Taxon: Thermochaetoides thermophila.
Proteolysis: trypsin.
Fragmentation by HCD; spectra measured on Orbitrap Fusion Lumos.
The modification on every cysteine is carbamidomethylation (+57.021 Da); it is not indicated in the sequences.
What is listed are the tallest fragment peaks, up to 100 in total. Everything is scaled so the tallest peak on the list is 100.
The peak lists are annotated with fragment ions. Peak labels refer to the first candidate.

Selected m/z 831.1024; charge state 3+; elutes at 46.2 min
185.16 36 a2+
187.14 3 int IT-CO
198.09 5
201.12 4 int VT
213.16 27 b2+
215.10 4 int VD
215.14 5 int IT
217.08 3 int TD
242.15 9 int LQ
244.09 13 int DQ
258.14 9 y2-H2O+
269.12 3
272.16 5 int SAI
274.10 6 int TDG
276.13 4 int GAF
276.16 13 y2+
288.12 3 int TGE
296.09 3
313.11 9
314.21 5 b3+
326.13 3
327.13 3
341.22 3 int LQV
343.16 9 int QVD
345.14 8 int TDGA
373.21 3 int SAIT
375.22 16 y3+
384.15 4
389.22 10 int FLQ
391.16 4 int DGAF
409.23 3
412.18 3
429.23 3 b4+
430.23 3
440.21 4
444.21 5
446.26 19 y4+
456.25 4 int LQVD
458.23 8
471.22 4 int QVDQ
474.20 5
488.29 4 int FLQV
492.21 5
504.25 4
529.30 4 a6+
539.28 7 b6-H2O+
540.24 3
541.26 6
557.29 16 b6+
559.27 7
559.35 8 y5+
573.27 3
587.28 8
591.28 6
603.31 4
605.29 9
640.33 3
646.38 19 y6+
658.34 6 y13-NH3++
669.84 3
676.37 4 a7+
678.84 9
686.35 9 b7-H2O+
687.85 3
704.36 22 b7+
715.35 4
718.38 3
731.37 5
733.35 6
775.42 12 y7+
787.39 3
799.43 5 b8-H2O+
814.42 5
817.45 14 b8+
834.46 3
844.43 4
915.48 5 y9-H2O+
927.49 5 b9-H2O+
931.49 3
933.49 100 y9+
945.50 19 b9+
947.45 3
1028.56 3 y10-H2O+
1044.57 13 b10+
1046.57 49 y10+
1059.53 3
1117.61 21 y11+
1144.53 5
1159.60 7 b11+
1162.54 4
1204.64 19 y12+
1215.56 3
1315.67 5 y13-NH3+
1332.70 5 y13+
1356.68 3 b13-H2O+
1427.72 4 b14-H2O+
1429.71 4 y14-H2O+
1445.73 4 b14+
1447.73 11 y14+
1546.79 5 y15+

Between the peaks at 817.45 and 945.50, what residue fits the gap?
It works out to 128.05, which fits glutamine (Q) (residue mass 128.06).

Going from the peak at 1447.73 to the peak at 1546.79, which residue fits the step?
The gap is 99.06, which matches valine (V), residue mass 99.07.

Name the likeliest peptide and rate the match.
1. IVTDGAFLQVDQSAITGESLAVEK [almost certain]

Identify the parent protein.
Plasma membrane ATPase (CTHT_0008510, G0S027, Chaetomium thermophilum), residues 213 to 236.

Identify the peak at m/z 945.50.
m/z 945.50 is due to b9+, that is, the first 9 residues (IVTDGAFLQ), charge 1+.

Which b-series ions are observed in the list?
b2, b3, b4, b6, b7, b8, b9, b10, b11 and b14.